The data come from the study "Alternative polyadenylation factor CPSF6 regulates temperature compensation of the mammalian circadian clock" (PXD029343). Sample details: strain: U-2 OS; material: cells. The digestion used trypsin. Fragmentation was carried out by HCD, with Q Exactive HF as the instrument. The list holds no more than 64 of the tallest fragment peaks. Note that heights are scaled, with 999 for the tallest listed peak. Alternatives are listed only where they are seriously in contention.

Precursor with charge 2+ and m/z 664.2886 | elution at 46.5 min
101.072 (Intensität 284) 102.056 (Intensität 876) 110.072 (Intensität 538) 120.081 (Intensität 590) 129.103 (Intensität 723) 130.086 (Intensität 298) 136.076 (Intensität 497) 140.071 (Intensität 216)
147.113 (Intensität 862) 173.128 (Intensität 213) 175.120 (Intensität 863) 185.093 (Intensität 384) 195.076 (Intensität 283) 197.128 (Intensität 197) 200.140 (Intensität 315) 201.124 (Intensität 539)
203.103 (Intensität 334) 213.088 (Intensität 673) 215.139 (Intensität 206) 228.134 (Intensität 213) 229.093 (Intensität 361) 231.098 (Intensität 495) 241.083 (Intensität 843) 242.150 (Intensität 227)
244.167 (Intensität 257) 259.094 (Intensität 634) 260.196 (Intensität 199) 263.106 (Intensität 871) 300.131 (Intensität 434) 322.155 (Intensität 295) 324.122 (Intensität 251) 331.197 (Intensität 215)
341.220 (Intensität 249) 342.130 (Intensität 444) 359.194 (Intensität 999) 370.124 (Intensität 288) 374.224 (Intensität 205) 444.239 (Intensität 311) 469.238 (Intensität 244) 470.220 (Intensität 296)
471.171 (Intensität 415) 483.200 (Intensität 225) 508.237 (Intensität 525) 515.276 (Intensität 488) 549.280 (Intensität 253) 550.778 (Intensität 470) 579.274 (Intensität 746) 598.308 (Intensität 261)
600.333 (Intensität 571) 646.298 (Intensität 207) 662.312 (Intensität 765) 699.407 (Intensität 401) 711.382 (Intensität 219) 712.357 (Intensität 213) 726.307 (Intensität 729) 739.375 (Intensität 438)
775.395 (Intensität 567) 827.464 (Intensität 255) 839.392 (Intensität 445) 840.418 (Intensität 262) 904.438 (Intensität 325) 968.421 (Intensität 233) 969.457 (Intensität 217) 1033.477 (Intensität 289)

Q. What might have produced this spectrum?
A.
  ETEELM(ox)AWM(ox)R (99%)

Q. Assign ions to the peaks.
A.
102.056: a1
175.120: y1
662.312: y5-CH4SO
579.274: y4
726.307: y5
213.088: b2-H2O
775.395: y6-CH4SO
508.237: y3
231.098: b2
515.276: y4-CH4SO
839.392: y6
342.130: b3-H2O
471.171: b4-H2O
203.103: a2
904.438: y7-CH4SO
444.239: y3-CH4SO
322.155: y2
1033.477: y8-CH4SO

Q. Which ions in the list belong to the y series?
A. y1, y2, y3, y4, y5 and y6.

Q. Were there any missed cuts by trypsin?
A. No.

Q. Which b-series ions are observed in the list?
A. b2.